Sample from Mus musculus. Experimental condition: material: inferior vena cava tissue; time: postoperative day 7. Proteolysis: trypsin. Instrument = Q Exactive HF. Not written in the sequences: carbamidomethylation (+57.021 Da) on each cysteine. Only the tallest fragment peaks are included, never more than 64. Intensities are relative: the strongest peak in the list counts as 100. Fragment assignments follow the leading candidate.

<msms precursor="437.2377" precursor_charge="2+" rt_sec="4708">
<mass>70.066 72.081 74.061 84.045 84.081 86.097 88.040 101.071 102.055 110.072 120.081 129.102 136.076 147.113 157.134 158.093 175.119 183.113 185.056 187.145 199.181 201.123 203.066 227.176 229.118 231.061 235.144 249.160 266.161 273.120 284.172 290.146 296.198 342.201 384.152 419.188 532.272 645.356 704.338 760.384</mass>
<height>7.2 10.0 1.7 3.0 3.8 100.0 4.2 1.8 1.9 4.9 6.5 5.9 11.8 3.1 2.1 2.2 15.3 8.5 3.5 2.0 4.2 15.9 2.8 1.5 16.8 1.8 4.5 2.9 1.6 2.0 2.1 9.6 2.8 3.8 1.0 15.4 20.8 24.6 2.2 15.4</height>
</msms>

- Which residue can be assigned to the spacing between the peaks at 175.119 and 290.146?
  Measured gap 115.027 versus residue mass 115.027: a match to aspartate (D).

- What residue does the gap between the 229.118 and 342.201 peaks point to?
  Observed 113.083, residue mass 113.084, matched to leucine or isoleucine (L/I).

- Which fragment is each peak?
  175.12 is y1+ | 290.15 is y2+ | 419.19 is y3+ | 532.27 is y4+ | 645.36 is y5+ | 760.38 is y6+ | 229.12 is b2+ | 342.20 is b3+ | 158.09 is y1-NH3+ | 273.12 is y2-NH3+ | 201.12 is a2+ | 199.18 is internal LL-CO | 227.18 is internal LL | 84.05 is imm(E-H2O) | 86.10 is imm(L/I) | 88.04 is imm(D) | 102.06 is imm(E)

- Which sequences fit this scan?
  LDLLEDR
Chance of being right: 99%

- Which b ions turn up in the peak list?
  b2 and b3.

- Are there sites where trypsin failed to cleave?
  It has none.

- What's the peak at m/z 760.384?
  Ion y6+ is the peak at m/z 760.384: the last 6 residues (DLLEDR), charge 1+.

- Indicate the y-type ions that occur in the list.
  y1, y2, y3, y4, y5 and y6.